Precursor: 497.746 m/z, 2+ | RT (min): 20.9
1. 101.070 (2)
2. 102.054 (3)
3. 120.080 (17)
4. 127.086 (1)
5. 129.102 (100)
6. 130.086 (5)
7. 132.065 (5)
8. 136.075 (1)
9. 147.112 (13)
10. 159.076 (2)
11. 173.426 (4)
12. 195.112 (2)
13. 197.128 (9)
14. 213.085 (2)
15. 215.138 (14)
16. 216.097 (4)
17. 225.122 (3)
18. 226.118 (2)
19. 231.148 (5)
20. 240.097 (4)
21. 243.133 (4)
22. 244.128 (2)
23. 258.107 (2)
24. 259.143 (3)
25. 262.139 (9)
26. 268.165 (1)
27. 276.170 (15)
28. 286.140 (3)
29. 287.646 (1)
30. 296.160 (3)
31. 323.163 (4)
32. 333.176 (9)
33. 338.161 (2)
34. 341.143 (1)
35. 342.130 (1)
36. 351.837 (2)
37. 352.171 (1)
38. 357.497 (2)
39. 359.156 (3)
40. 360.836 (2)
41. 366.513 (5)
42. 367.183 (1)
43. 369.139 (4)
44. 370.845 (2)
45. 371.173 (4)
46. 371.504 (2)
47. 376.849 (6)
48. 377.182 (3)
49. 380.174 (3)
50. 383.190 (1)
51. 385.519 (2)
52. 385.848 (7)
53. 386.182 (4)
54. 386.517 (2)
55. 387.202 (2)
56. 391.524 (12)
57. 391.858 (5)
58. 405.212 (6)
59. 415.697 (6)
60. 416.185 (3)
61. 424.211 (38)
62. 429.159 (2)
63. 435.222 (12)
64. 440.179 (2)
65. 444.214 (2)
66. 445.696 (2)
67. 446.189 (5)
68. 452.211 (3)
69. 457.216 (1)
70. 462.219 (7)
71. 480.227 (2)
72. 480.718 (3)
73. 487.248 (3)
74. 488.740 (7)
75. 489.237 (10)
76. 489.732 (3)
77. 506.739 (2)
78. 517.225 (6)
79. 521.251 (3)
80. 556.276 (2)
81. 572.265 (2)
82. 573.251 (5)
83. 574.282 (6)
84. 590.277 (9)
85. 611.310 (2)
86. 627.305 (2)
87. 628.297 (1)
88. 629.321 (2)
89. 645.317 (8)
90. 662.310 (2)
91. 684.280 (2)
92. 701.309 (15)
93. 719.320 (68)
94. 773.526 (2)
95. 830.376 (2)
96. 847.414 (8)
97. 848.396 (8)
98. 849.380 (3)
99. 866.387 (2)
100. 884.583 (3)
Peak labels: y1 +K at 147.11, y2 +D at 262.14, y3 +A at 333.18, y4 +E at 462.22, y5 +Q at 590.28, y6 +E at 719.32, y7 +K at 847.41, y7^2 at 424.21, b2 +FK at 276.17, b3 +E at 405.21, b5 +QE at 662.31, y1-18 at 129.10, y1-17 at 130.09, y2-18 at 244.13, y5-18 at 572.27, y5-17 at 573.25, y6-18 at 701.31, y7-17^2 at 415.70, b2-17 at 259.14, b3-18 at 387.20, parent-18^2 at 488.74, int(EQ-18) at 240.10, int(EQ) at 258.11, immonium Q at 101.07, immonium E at 102.05, immonium F at 120.08
Best hit: FKEQEADK
Reliability: high, 99%
Modified residues: none
Monoisotopic mass: 993.4767 Da
Bond coverage: 7 of 7
Measured neutral mass: 993.477 Da
Order not shown by the fragments: none

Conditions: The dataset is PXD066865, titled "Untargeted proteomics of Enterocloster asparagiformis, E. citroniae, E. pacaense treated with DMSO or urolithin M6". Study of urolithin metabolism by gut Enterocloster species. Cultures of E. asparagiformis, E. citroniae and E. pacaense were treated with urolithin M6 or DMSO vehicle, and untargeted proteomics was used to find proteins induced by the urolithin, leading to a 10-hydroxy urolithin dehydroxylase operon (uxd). Conditions of this sample: material: cell lysate; treatment: vehicle (DMSO); time: 4 h. The digest was prepared with trypsin. The data come from Orbitrap Fusion.